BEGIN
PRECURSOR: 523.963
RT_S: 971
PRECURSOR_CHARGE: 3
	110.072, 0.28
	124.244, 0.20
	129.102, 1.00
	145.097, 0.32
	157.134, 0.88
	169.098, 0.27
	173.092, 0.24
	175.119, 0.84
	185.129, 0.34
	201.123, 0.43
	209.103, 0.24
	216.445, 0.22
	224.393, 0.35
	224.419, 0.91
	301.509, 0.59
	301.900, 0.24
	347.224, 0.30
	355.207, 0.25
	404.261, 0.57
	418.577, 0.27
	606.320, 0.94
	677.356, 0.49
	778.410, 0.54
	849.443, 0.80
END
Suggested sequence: ALKAHTVATASDTKR
Match confidence: very strong, 99%
PTMs: none | Chemical formula: C66H116N22O22 | Matched intensity: 60% | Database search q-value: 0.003 | Observed mass: 1568.867 Da | Stretches of unproven order: A1-L2, K3-V7, S11-D12, T13-K14
Fragment matches:
* 110.072 = immonium H
* 145.097 = int(AT-CO)
* 157.134 = a2
* 173.092 = int(AT)
* 175.119 = y1
* 185.129 = b2
* 201.123 = int(TV)
* 209.103 = int(AH)
* 404.261 = y3
* 606.320 = y5
* 677.356 = y6
* 778.410 = y7
* 849.443 = y8

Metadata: Sample organism: Streptomyces peucetius subsp. caesius. Digestion enzyme: trypsin. Instrument: Q Exactive HF; fragmentation: HCD.